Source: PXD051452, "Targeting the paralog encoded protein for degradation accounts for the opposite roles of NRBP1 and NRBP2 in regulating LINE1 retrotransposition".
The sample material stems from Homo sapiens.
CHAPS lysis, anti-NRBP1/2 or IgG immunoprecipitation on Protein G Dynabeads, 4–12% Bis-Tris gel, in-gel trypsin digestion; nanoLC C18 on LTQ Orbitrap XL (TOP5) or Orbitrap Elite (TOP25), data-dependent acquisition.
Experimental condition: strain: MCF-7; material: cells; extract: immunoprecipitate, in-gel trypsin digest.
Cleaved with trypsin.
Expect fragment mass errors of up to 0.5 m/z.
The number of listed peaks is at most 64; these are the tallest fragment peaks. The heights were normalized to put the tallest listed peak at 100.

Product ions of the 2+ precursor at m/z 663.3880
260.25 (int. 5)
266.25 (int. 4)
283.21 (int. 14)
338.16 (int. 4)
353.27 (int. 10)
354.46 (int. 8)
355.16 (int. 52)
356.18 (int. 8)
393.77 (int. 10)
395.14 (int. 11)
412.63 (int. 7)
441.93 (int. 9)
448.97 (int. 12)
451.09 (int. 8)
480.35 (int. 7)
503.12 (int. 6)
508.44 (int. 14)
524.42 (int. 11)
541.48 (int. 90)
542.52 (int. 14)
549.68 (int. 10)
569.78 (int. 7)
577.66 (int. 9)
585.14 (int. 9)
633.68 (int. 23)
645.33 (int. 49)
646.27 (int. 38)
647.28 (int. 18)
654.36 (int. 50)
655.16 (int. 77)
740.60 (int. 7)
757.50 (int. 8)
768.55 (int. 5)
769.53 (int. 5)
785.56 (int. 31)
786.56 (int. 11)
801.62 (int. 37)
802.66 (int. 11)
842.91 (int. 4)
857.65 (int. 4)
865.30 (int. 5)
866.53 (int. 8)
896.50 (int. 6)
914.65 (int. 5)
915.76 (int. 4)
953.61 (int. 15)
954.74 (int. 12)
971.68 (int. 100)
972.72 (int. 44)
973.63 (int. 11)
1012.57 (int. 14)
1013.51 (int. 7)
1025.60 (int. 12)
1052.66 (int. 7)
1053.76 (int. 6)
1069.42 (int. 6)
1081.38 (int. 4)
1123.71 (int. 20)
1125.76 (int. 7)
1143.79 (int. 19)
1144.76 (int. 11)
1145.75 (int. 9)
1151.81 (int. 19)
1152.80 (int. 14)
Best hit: (+26.02)-RGDGLFLPAVVR, probability 0.90
Mods: an acetaldehyde adduct on the N-terminus
Theoretical neutral mass: 1324.7616 Da
Intensity explained: 53%
Species: Homo sapiens
Residues whose order the peaks leave open: G2-D3, F6-L7
What each peak is: b3-NH3 = 338.16; b3 = 355.16; b3 isotope = 356.18; b4-NH3 = 395.14; b8^2+ = 441.93; b5-NH3 = 508.44; y5-NH3 = 524.42; y5 = 541.48; y5 isotope = 542.52; a7 = 757.50; b7-NH3 = 768.55; b7 = 785.56; b7 isotope = 786.56; y7 = 801.62; y7 isotope = 802.66; y8 = 914.65; b9 = 953.61; b9 isotope = 954.74; y9 = 971.68; y9 isotope = 972.72; b10 = 1052.66; y11-H2O = 1125.76; y11 = 1143.79; y11 isotope = 1144.76; b11 = 1151.81; b11 isotope = 1152.80